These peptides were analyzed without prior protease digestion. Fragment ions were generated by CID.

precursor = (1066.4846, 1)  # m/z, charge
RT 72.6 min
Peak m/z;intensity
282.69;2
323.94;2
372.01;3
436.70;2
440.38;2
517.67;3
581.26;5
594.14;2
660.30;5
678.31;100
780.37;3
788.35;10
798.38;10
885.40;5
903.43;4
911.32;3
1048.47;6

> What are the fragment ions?
581.26 [y5]; 660.30 [y6-H2O]; 678.31 [y6]; 780.37 [b7-H2O]; 788.35 [y7-H2O]; 798.38 [b7]; 885.40 [b8]; 903.43 [y8]; 1048.47 [prec-H2O]

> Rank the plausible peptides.
YPQPPSQSY
Conf.: almost certain

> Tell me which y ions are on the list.
y5, y6 and y8.

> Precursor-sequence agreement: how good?
m/z (calc) = 1066.4840; error = +0.6 ppm.